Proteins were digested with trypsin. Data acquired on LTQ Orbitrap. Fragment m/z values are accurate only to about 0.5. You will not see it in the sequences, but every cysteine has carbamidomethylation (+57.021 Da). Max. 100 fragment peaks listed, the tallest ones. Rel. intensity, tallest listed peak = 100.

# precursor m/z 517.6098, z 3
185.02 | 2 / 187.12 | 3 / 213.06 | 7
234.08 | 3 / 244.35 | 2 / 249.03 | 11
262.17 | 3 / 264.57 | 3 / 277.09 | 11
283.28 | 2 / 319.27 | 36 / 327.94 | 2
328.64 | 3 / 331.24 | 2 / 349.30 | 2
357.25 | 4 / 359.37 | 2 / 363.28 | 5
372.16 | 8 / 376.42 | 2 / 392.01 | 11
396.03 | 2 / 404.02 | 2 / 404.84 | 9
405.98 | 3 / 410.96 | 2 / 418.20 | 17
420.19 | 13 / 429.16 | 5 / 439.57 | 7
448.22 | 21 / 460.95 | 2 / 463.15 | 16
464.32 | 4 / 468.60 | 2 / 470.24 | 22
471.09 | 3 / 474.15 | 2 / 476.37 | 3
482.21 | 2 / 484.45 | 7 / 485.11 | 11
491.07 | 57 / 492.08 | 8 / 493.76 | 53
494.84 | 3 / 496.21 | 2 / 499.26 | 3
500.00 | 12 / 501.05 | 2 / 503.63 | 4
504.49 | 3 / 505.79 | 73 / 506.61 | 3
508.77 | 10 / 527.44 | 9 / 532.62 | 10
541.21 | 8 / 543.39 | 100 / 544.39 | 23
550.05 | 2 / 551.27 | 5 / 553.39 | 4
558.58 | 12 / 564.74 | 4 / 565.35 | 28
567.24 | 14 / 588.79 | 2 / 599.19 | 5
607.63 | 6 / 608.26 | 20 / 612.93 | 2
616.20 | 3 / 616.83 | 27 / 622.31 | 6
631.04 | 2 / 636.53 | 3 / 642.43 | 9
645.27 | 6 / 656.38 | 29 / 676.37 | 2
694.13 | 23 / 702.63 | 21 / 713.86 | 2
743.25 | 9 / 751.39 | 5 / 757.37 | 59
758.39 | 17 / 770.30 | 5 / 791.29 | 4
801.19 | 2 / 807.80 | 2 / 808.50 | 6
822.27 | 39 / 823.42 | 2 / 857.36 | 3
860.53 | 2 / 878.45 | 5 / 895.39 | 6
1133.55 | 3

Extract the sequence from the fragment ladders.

From precursor m/z 517.6098 and charge 3+, the neutral mass comes to 1549.808 Da.

The y ions, taken from the C-terminus, build up from water plus a proton (19.018):
y2 262.17: +243.15 = a gap that may be D + K/Q, or E + N, or G + W, or R + S (this step gives no order)
y3 319.27: +57.10 = G
y4 418.20: +98.93 = V
y5 565.35: +147.15 = F
y7 808.50: +243.15 = a gap that may be D + K/Q, or E + N, or G + W, or R + S (this step gives no order)
y8 895.39: +86.89 = S
Remaining mass between the last y ion and MH+: 655.42 = an unread stretch

b series read N-terminus first; origin at a proton (1.007):
b(n) 357.25: +356.24 = an unread stretch
b(n) 470.24: +112.99 = L/I
b(n) 527.44: +57.20 = G
b(n) 656.38: +128.94 = E
b(n) 743.25: +86.87 = S
b(n) 857.36: +114.11 = N
b(n) 1133.55: +276.19 = a gap that may be E + F, or E + M(+15.99), or L/I + Y (this step gives no order)

Given the precursor mass, the b ion at 857.36 and the y ion at 565.35 break bonds that are 129.11 apart: E

Partial sequence: <gap 356.24>LGESNEFVG<gap 243.15>. L stands for leucine or isoleucine, which have the same mass.

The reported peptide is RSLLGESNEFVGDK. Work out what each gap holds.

356.24 Da is RSL, whose residues add up to 356.217.
243.15 Da is DK, whose residues add up to 243.122.
Total: 1549.774 Da calculated, 1549.808 Da from the precursor.

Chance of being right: 99%
Identified fragments:
262.17,y2
319.27,y3
357.25,b3
372.16,b7 2+
404.84,y7 2+
418.20,y4
420.19,b8-H2O 2+
448.22,y8 2+
470.24,b4
471.09,b4 iso1
493.76,b9 2+
527.44,b5
541.21,y10 2+
565.35,y5
567.24,b10 2+
608.26,b11-NH3 2+ or b11-H2O 2+
616.83,b11 2+
656.38,b6
676.37,y6-H2O
694.13,y6 or b13-H2O 2+
743.25,b7
808.50,y7
857.36,b8
895.39,y8
1133.55,b10